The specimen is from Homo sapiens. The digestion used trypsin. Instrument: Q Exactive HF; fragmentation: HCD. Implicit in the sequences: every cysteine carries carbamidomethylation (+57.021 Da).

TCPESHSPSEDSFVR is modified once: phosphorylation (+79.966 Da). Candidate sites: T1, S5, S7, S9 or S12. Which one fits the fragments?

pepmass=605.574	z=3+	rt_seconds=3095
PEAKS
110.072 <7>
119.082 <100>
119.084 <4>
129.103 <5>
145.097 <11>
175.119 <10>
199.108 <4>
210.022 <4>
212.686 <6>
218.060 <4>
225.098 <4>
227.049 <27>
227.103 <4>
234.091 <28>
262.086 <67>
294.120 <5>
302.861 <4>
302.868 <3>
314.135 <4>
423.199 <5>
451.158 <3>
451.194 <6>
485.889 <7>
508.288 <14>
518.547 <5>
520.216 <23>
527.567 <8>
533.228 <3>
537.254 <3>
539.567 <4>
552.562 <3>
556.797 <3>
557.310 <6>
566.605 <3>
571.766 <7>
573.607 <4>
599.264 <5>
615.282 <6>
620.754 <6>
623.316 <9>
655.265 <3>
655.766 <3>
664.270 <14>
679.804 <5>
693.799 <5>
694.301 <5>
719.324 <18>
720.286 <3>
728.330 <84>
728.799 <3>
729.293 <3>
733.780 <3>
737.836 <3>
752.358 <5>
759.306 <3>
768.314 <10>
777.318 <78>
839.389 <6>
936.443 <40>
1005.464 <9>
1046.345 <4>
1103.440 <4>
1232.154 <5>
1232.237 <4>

The evidence from y10(2+) at 620.754 and y9 at 1103.440 fits S7 and not S5. Judged by y7 at 839.389 and y8 at 936.443, the fit is to S7 and not to S9. Putting the modification on S7 matches y4 at 508.288, y5 at 623.316 and y8 at 936.443; putting it on S12 does not. Result: site S7, TCPESHS(+79.97)PSEDSFVR.

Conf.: firm, 99%
Peak annotations:
- 175.119: y1
- 508.288: y4
- 623.316: y5
- 752.358: y6
- 839.389: y7
- 936.443: y8
- 1103.440: y9
- 620.754: y10(2+)
- 664.270: y11(2+)
- 777.318: y13(2+)
- 518.547: y13(3+)
- 262.086: b2
- 1005.464: y9-H3PO4
- 571.766: y10-H3PO4(2+)
- 615.282: y11-H3PO4(2+)
- 655.265: y11-H2O(2+)
- 679.804: y12-H3PO4(2+)
- 728.330: y13-H3PO4(2+)
- 768.314: y13-H2O(2+)
- 234.091: a2
- 199.108: int. PE-CO
- 225.098: int. SH
- 227.103: int. PE
- 314.135: int. PES
- 451.194: int. PESH
- 110.072: imm(H)
- 655.766: y11-H2O(2+) M+1